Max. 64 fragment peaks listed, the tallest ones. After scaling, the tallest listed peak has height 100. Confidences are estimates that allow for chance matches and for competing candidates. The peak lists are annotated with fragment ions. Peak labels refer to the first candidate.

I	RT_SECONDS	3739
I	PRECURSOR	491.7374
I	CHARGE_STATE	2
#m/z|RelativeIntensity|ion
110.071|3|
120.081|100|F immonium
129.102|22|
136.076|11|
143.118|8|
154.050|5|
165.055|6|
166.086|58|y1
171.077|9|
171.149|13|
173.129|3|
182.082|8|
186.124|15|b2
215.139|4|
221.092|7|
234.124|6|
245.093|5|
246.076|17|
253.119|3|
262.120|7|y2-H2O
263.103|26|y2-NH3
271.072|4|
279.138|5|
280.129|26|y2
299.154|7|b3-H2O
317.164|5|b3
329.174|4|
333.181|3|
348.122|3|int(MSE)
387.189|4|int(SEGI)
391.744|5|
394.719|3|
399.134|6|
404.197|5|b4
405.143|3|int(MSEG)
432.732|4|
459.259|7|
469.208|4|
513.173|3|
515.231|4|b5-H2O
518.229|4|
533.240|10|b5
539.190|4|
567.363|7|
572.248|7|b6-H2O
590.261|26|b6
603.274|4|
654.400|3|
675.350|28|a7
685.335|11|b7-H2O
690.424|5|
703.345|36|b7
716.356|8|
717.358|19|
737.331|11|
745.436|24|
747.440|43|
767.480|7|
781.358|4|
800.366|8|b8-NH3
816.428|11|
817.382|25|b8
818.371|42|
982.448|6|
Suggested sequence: GKMSEGINF
Match probability: 99%
Could also be: nothing close
Modifications: none
Elemental formula: C42H67N11O14S
Theoretical neutral mass: 981.4590 Da
Mass error: +1.3 ppm
Explained intensity: 52%

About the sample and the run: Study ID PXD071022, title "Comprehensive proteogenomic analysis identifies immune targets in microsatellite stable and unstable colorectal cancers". The biological source of the sample is Homo sapiens. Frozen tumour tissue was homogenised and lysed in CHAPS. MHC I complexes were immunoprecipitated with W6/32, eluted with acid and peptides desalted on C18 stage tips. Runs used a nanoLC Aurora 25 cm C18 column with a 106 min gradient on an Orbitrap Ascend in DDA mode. Experimental condition: material: primary tumor tissue (colon); clinical group: colorectal adenocarcinoma; extract: HLA class I peptides (W6/32 immunoprecipitation). Undigested sample; no protease applied. Acquisition was done on Orbitrap Ascend.